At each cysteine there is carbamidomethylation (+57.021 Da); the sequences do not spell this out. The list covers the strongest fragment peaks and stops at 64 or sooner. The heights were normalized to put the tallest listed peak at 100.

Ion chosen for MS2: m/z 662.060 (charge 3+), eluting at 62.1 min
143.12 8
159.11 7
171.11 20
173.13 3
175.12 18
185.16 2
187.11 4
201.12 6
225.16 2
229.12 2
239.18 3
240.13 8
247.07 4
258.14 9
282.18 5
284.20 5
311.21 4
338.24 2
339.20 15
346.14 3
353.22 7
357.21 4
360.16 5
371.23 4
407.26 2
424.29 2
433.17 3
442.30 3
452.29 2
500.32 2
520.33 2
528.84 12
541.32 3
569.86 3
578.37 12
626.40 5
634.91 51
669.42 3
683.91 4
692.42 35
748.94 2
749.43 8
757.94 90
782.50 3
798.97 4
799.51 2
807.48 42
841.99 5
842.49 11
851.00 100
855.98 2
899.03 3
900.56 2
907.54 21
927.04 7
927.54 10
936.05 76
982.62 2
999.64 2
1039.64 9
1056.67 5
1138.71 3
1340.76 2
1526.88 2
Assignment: IGLSVMDLVGSILKNLRR, confident, 99%
Molecular formula: C87H158N26O24S
Monoisotopic mass: 1983.1663 Da
Share of listed intensity explained: 93%
Backbone bonds with an ion: 11 of 17
Protein: L-lactate dehydrogenase C chain (LDHC, P07864)
Neutral mass: 1983.158 Da
Peak identities: 143.12 a2 | 159.11 int SV-CO | 171.11 b2 | 173.13 int LS-CO | 175.12 y1 | 187.11 int SV | 201.12 int LS | 229.12 int DL | 240.13 int GLS-H2O | 247.07 int MD | 258.14 int GLS | 284.20 b3 | 346.14 int VMD | 353.22 b4-H2O | 357.21 int GLSV | 360.16 int MDL | 371.23 b4 | 433.17 int SVMD | 442.30 int SILK | 452.29 b5-H2O | 500.32 y8++ | 520.33 y9-NH3++ | 528.84 y9++ | 541.32 y4-NH3 | 569.86 y10-NH3++ | 578.37 y10++ | 626.40 y11-NH3++ | 634.91 y11++ | 669.42 y5-NH3 | 683.91 y12-NH3++ | 692.42 y12++ | 748.94 y13-H2O++ | 749.43 y13-NH3++ | 757.94 y13++ | 782.50 y6-NH3 | 798.97 y14-NH3++ | 807.48 y14++ | 841.99 y15-H2O++ | 842.49 y15-NH3++ | 851.00 y15++ | 899.03 y16-NH3++ | 907.54 y16++ | 927.04 y17-H2O++ | 927.54 y17-NH3++ | 936.05 y17++ | 982.62 y8-NH3 | 999.64 y8 | 1039.64 y9-NH3 | 1056.67 y9 | 1138.71 y10-NH3

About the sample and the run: Sample source (organism): Homo sapiens. Method used for fragmentation: HCD.